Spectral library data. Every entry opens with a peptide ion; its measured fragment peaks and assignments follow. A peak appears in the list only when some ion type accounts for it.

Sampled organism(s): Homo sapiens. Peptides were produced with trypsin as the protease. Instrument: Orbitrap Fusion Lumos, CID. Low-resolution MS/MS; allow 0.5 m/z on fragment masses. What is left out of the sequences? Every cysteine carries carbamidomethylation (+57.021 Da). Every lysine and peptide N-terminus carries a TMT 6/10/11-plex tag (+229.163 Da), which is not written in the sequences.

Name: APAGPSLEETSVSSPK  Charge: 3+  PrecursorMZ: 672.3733
(301.3 82) [b_1]
(376.3 42) [y_1]
(469.3 66) [b_3]
(473.4 999) [y_2]
(474.4 47) [y_2 M+1]
(476.8 135) [b_8 2+]
(526.4 31) [b_4]
(541.3 212) [b_9 2+]
(543.3 43) [y_3-NH3]
(560.4 303) [y_3]
(591.9 178) [b_10 2+]
(626.4 204) [b_11-H2O 2+]
(635.4 51) [b_11 2+]
(647.4 675) [y_4]
(648.5 54) [y_4 M+1]
(684.9 238) [b_12 2+]
(692.4 22) [b_6-H2O]
(710.5 56) [b_6]
(719.4 191) [b_13-H2O 2+]
(728.5 391) [b_13 2+]
(746.5 65) [y_5]
(763.0 907) [b_14-H2O 2+]
(772.0 126) [b_14 2+]
(823.5 105) [b_7]
(833.6 28) [y_6]
(952.6 77) [b_8]
(1251.7 64) [b_11-H2O]
Reliability: confident

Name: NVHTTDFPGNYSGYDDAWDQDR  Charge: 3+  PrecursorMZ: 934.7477
(418.2 116) [y_3]
(449.4 285) [b_6 2+]
(514.0 77) [b_7-H2O 2+]
(522.9 190) [b_7 2+]
(533.4 128) [y_4]
(571.6 135) [b_8 2+]
(580.4 118) [b_3]
(657.1 326) [b_10 2+]
(719.4 159) [y_5]
(720.4 82) [y_5 M+1]
(738.7 632) [b_11 2+]
(790.4 140) [y_6]
(791.4 78) [y_6 M+1]
(810.7 159) [b_13 2+]
(880.2 999) [y_15 2+]
(892.1 197) [b_14 2+]
(897.5 338) [b_6]
(898.5 150) [b_6 M+1]
(905.5 140) [y_7]
(949.7 97) [b_15 2+]
(953.8 206) [y_16 2+]
(1007.2 185) [b_16 2+]
(1020.4 178) [y_8]
(1021.4 147) [y_8 M+1]
(1042.9 309) [b_17 2+]
(1044.6 612) [b_7]
(1045.6 375) [b_7 M+1]
(1183.6 90) [y_9]
(1193.5 204) [b_19 2+]
(1240.6 316) [y_10]
(1241.6 198) [y_10 M+1]
(1315.0 171) [b_21 2+]
(1327.6 369) [y_11]
(1328.6 369) [y_11 M+1]
(1490.6 112) [y_12]
(1491.6 90) [y_12 M+1]
(1758.8 87) [y_15]
Reliability: confident